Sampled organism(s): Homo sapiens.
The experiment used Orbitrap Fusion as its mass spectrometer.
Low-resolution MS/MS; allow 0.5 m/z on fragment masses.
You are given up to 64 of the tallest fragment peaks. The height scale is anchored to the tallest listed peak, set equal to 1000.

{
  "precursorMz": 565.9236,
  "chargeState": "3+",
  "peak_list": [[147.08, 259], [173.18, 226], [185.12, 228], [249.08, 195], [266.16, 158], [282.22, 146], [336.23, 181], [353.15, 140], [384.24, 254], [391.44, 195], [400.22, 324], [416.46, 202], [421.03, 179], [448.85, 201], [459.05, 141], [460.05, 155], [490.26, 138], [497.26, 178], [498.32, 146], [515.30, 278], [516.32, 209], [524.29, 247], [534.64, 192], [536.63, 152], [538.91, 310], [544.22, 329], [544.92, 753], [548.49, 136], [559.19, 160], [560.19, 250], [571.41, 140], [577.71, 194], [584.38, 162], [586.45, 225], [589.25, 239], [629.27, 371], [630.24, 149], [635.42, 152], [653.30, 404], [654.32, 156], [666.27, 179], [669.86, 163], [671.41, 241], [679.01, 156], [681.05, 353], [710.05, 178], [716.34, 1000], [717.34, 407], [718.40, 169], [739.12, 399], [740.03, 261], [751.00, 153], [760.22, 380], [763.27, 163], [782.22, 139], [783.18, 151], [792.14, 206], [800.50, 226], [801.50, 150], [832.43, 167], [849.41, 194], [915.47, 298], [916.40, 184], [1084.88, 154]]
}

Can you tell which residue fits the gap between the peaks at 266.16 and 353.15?
The interval measures 86.99 and matches serine (S), residue mass 87.03.

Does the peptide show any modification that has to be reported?
Yes. The peptide carries the following: a heavy SILAC label on R16.

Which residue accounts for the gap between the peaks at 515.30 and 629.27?
Gap: 113.97 | Match: asparagine (N) | Residue mass: 114.04

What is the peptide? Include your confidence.
QHSPGSADSLSNDSQR[Label:13C(6)15N(4)] - 0.99

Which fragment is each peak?
185.12 y1, 249.08 b2-NH3, 266.16 b2, 353.15 b3, 400.22 y3, 459.05 y8^2, 497.26 y4-H2O, 515.30 y4, 560.19 p-H2O^3, 629.27 y5, 630.24 y5 13C, 716.34 y6, 717.34 y6 13C

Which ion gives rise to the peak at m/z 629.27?
The peak at m/z 629.27 is the ion y5, which here means the last 5 residues (NDSQR), charge 1+.

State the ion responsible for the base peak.
The peak at m/z 716.34 belongs to y6, i.e. the last 6 residues (SNDSQR), charge 1+.